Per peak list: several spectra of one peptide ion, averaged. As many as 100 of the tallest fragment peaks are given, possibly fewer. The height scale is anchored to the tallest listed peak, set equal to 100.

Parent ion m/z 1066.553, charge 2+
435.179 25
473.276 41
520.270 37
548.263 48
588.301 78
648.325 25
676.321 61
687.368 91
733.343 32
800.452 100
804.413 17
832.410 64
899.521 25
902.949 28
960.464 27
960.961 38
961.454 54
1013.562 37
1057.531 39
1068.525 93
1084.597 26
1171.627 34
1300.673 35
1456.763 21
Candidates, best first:
#1 VIDGYGAGVESANVIVDGQLR, 0.99
Ions assigned: 473.276: y4, 520.270: a5, 548.263: b5, 588.301: y5, 648.325: a7, 676.321: b7, 687.368: y6, 733.343: b8, 800.452: y7, 804.413: a9, 832.410: b9, 899.521: y8, 902.949: y18++, 960.464: y19++, 960.961: y19++ isotope, 961.454: b10, 1013.562: y9, 1057.531: precursor-H2O++, 1084.597: y10, 1171.627: y11, 1300.673: y12, 1456.763: y14

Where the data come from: Origin (species): Zea mays. Tandem mass spectra were obtained by CID.